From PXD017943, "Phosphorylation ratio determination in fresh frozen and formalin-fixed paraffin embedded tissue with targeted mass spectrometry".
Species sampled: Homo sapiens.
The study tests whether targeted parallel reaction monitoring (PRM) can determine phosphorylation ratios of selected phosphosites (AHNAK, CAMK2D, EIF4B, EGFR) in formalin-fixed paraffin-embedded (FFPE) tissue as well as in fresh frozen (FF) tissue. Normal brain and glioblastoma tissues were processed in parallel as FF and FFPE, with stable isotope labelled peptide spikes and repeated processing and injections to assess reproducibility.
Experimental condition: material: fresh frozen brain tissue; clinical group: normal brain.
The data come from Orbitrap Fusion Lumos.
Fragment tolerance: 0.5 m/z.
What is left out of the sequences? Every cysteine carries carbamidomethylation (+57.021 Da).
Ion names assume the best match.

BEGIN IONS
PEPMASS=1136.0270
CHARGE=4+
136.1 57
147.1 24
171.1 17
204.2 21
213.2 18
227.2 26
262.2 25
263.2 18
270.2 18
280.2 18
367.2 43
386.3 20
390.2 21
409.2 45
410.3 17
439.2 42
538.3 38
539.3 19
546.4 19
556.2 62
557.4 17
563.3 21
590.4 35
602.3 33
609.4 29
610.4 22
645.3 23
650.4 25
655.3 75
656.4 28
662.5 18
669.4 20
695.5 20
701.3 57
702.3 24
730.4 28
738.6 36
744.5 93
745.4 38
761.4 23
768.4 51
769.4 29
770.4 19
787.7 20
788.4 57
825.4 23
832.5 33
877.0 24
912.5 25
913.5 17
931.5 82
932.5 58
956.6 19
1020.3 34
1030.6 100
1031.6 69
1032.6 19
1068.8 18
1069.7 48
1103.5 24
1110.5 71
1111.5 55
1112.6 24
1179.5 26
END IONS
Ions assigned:
* 1030.6 = b10
* 744.5 = y13(2+)
* 931.5 = b9
* 655.3 = b7
* 1110.5 = y10
* 1031.6 = b10 iso1
* 556.2 = b6 or y10(2+)
* 932.5 = b9 iso1
* 136.1 = immonium Y
* 768.4 = b8
* 1069.7 = y19(2+)
* 409.2 = y3
* 538.3 = y4
* 590.4 = y11-98(2+)
* 609.4 = y5
* 769.4 = b8 iso1
* 656.4 = b7 iso1
* 1179.5 = y11-98
* 262.2 = y2
* 912.5 = y8
* 147.1 = y1
* 825.4 = y7
* 270.2 = b3
* 171.1 = b2
* 410.3 = y3 iso1
First choice: AVVTGQVLYVPDPEYVSSVESSPSLS(ph)PVSPLS(ph)PTSSEAEFDK - toss-up, 40%; else AVVTGQVLYVPDPEYVSSVESS(ph)PSLSPVSPLS(ph)PTSSEAEFDK - long shot, 20%; else AVVTGQVLYVPDPEYVSSVESSPS(ph)LSPVSPLS(ph)PTSSEAEFDK - long shot, 15%; else AVVTGQVLYVPDPEYVSSVESSPSLSPVS(ph)PLS(ph)PTSSEAEFDK - long shot, 5%
Too few site-determining ions to place the modification firmly.
Measured neutral mass: 4540.079 Da